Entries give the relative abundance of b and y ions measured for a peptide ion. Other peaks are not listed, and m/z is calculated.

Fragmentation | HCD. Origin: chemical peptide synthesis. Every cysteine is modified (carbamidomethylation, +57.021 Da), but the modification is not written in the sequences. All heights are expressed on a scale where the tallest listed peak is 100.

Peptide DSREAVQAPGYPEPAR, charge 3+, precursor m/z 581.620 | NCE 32
pic 569.3042 / 100 (y5)
pic 886.4418 / 51 (y8)
pic 857.4112 / 41 (b8)
pic 443.7245 / 31 (y8^2+)
pic 786.3741 / 28 (b7)
pic 658.3155 / 25 (b6)
pic 343.2088 / 22 (y3)
pic 789.3890 / 22 (y7)
pic 559.2471 / 14 (b5)
pic 285.1557 / 13 (y5^2+)
pic 1011.4854 / 12 (b10)
pic 732.3675 / 9 (y6)
pic 429.2092 / 7 (b8^2+)
pic 957.4789 / 7 (y9)
pic 393.6907 / 6 (b7^2+)
pic 175.1190 / 5 (y1)
pic 366.6874 / 5 (y6^2+)
pic 472.2514 / 5 (y4)
pic 329.6614 / 4 (b6^2+)
pic 1174.5487 / 4 (b11)
pic 172.1080 / 3 (y3^2+)
pic 479.2431 / 3 (y9^2+)
pic 280.1272 / 2 (b5^2+)
pic 359.1674 / 1 (b3)
pic 488.2100 / 1 (b4)

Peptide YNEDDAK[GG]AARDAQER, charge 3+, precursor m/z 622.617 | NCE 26
pic 794.8691 / 100 (y13^2+)
pic 851.8906 / 44 (y14^2+)
pic 730.3478 / 43 (y12^2+)
pic 278.1135 / 27 (b2)
pic 672.8344 / 18 (y11^2+)
pic 615.3209 / 14 (y10^2+)
pic 458.7334 / 8 (y8^2+)
pic 407.1561 / 6 (b3)
pic 579.8024 / 4 (y9^2+)
pic 423.2148 / 2 (y7^2+)
pic 503.2572 / 2 (y4)
pic 522.1830 / 2 (b4)
pic 175.1190 / 1 (y1)
pic 387.6963 / 1 (y6^2+)
pic 637.2100 / 1 (b5)

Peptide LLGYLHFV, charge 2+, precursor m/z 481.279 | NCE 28
pic 735.3824 / 100 (y6)
pic 402.2136 / 30 (y3)
pic 848.4665 / 30 (y7)
pic 227.1754 / 28 (b2)
pic 118.0863 / 9 (y1)
pic 678.3610 / 8 (y5)
pic 515.2977 / 5 (y4)
pic 844.4716 / 5 (b7)
pic 284.1969 / 4 (b3)
pic 265.1547 / 3 (y2)

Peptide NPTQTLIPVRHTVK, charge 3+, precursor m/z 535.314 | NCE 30
pic 836.5101 / 100 (y7)
pic 418.7587 / 94 (y7^2+)
pic 582.3666 / 90 (y10^2+)
pic 646.3959 / 79 (y11^2+)
pic 696.9197 / 69 (y12^2+)
pic 475.3007 / 58 (y8^2+)
pic 531.8428 / 42 (y9^2+)
pic 147.1128 / 35 (y1)
pic 212.1030 / 31 (b2)
pic 745.4461 / 20 (y13^2+)
pic 949.5942 / 11 (y8)
pic 313.1506 / 10 (b3)
pic 246.1812 / 8 (y2)
pic 542.2569 / 6 (b5)
pic 679.8806 / 6 (b12^2+)
pic 1163.7260 / 6 (y10)
pic 484.2878 / 5 (y4)
pic 655.3409 / 5 (b6)
pic 347.2289 / 3 (y3)
pic 1062.6782 / 3 (y9)
pic 441.2092 / 2 (b4)
pic 640.3889 / 2 (y5)

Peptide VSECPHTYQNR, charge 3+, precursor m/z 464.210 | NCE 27
pic 646.2778 / 100 (y10^2+)
pic 458.2252 / 22 (y7^2+)
pic 602.7618 / 22 (y9^2+)
pic 915.4431 / 15 (y7)
pic 538.2405 / 14 (y8^2+)
pic 681.3315 / 8 (y5)
pic 409.6988 / 7 (y6^2+)
pic 187.1077 / 6 (b2)
pic 580.2838 / 4 (y4)
pic 289.1619 / 2 (y2)
pic 818.3904 / 2 (y6)
pic 417.2205 / 1 (y3)

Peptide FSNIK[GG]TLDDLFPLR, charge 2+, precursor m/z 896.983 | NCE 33
pic 1089.5939 / 100 (y9)
pic 1331.7318 / 56 (y10)
pic 385.2558 / 53 (y3)
pic 988.5462 / 30 (y8)
pic 349.1506 / 29 (b3)
pic 875.4622 / 27 (y7)
pic 645.4083 / 25 (y5)
pic 760.4352 / 21 (y6)
pic 532.3242 / 17 (y4)
pic 175.1190 / 10 (y1)
pic 462.2347 / 9 (b4)
pic 704.3726 / 8 (b5)
pic 666.3695 / 7 (y10^2+)
pic 722.9116 / 6 (y11^2+)
pic 1444.8158 / 6 (y11)
pic 235.1077 / 5 (b2)
pic 779.9330 / 3 (y12^2+)
pic 288.2030 / 2 (y2)
pic 805.4203 / 2 (b6)
pic 823.4490 / 2 (y13^2+)
pic 918.5043 / 2 (b7)
pic 1558.8588 / 2 (y12)
pic 1033.5312 / 1 (b8)
pic 1408.7107 / 1 (b11)

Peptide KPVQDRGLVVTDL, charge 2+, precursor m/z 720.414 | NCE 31
pic 654.8671 / 100 (b12^2+)
pic 546.8298 / 68 (b10^2+)
pic 497.2956 / 46 (b9^2+)
pic 597.3537 / 36 (b11^2+)
pic 1311.7267 / 36 (y12)
pic 247.1288 / 21 (y2)
pic 348.1765 / 18 (y3)
pic 1092.6523 / 18 (b10)
pic 226.1550 / 14 (b2)
pic 993.5840 / 14 (b9)
pic 447.7614 / 11 (b8^2+)
pic 656.3670 / 11 (y12^2+)
pic 894.5156 / 11 (b8)
pic 1115.6055 / 11 (y10)
pic 1214.6740 / 11 (y11)
pic 325.2234 / 7 (b3)
pic 447.2449 / 7 (y4)
pic 568.3090 / 7 (b5)
pic 872.5200 / 7 (y8)
pic 132.1019 / 4 (y1)
pic 987.5469 / 4 (y9)
pic 1193.7001 / 4 (b11)

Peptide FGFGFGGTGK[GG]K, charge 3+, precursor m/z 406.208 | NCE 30
pic 205.0972 / 100 (b2)
pic 661.3628 / 90 (y6)
pic 604.3413 / 60 (y5)
pic 547.3198 / 47 (y4)
pic 446.2722 / 42 (y3)
pic 389.2507 / 35 (y2)
pic 808.4312 / 33 (y7)
pic 409.1870 / 29 (b4)
pic 865.4526 / 28 (y8)
pic 147.1128 / 16 (y1)
pic 404.7192 / 11 (y7^2+)
pic 274.1635 / 10 (y4^2+)
pic 352.1656 / 9 (b3)
pic 302.6743 / 6 (y5^2+)
pic 556.2554 / 6 (b5)
pic 195.1290 / 3 (y2^2+)
pic 506.7642 / 2 (y9^2+)
pic 1012.5211 / 2 (y9)

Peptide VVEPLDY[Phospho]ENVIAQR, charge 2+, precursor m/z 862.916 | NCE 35
pic 1187.5093 / 100 (y9)
pic 374.2146 / 92 (y3)
pic 487.2987 / 73 (y4)
pic 699.3267 / 59 (y11^2+)
pic 1072.4823 / 55 (y8)
pic 700.4100 / 52 (y6)
pic 1397.6461 / 52 (y11)
pic 199.1441 / 49 (b2)
pic 1300.5933 / 40 (y10)
pic 175.1190 / 37 (y1)
pic 829.4526 / 36 (y7)
pic 586.3671 / 26 (y5)
pic 303.1775 / 21 (y2)
pic 328.1867 / 4 (b3)